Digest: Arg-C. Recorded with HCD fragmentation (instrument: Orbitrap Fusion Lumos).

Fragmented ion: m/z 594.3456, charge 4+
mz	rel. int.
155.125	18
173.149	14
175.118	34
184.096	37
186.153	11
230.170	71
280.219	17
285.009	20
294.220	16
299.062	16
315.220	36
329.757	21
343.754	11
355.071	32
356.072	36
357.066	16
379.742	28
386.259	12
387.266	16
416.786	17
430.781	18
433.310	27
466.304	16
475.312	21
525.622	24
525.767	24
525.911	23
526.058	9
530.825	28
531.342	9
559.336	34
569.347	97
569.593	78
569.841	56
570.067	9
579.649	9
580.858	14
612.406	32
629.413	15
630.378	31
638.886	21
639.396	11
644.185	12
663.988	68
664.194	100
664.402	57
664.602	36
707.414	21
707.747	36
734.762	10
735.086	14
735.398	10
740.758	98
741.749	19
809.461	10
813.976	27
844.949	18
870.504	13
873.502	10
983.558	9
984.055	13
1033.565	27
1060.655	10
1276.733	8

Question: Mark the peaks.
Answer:
  175.118 y1
  230.170 tag ion
  294.220 b1++
  315.220 y3++
  343.754 b2++
  379.742 y4++
  387.266 b3++
  430.781 b4++
  466.304 b5++
  530.825 b6++
  559.336 b7++
  612.406 y3-NH3
  630.378 b9++
  844.949 y13++
  870.504 y5-NH3
  1060.655 b6

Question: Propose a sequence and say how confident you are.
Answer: [+229.1629]-K[+229.1629]VSSAEGAAK[+100.0160]EEPK[+229.1629]R - strong, 90%